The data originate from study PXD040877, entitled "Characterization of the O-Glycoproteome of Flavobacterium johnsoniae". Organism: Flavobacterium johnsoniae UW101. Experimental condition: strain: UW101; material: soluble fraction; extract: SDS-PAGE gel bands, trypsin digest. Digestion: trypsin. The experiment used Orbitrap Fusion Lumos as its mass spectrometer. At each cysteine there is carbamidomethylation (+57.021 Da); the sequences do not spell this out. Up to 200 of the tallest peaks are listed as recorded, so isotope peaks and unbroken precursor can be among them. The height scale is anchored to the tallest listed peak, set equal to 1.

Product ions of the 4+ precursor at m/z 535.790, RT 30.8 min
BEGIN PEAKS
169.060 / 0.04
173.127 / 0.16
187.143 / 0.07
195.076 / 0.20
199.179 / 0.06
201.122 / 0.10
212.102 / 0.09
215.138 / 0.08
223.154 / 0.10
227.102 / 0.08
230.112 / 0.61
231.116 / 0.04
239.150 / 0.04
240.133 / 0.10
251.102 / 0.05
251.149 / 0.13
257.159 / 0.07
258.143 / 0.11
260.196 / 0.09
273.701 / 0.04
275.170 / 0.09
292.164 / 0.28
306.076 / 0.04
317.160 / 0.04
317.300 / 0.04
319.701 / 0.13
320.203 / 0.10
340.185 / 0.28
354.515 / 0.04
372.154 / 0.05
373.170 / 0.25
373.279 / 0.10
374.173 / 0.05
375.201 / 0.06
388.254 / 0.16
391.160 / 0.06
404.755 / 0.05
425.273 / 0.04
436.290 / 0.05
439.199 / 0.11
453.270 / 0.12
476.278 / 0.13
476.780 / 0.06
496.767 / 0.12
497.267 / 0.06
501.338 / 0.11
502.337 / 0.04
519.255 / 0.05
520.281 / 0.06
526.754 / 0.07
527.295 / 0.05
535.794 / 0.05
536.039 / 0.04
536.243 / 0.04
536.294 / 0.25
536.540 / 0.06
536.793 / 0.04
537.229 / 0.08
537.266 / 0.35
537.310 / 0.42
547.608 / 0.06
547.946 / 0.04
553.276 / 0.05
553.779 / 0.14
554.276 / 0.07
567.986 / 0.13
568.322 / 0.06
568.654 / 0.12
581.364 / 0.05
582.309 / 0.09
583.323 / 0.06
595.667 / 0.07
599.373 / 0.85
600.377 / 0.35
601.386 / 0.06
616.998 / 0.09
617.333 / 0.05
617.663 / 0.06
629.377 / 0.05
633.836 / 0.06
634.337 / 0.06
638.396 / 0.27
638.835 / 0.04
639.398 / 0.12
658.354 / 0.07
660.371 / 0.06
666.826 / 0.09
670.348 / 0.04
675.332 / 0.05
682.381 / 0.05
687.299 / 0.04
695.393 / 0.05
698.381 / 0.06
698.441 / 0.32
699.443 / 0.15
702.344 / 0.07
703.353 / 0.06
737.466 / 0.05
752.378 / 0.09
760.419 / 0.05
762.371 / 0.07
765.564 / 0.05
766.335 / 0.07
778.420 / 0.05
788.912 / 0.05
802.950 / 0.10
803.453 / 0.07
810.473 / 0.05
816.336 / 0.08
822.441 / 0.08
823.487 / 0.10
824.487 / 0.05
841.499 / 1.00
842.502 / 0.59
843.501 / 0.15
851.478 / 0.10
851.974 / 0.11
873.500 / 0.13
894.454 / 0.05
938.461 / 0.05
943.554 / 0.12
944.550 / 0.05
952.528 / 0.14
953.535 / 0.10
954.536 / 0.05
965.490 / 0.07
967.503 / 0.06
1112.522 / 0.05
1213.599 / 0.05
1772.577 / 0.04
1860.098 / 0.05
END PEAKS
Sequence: YKM[+15.9949]PPLKLDDDAVHLLQK [0.99]
PTMs: oxidation on M3
Bonds covered: 10 of 17
Stretches of unproven order: Y1-K2, P5-K7, L8-D11, Q17-K18
Interpreted peaks: 257.159 [y2-H2O], 258.143 [y2-NH3], 275.170 [y2], 292.164 [b2], 319.701 [y5²⁺], 320.203 [y5²⁺ M+1], 375.201 [b3-CH4SO], 388.254 [y3], 404.755 [y7²⁺], 436.290 [int PPLK], 439.199 [b3], 501.338 [y4], 502.337 [y4 M+1], 535.794 [p⁴⁺], 567.986 [y15³⁺], 568.322 [y15³⁺ M+1], 568.654 [y15³⁺ M+2], 616.998 [y16³⁺], 617.333 [y16³⁺ M+1], 617.663 [y16³⁺ M+2], 633.836 [y11²⁺], 634.337 [y11²⁺ M+1], 638.396 [y5], 639.398 [y5 M+1], 666.826 [b11²⁺], 702.344 [b12²⁺], 737.466 [y6], 802.950 [y14²⁺], 803.453 [y14²⁺ M+1], 851.478 [y15²⁺], 851.974 [y15²⁺ M+1]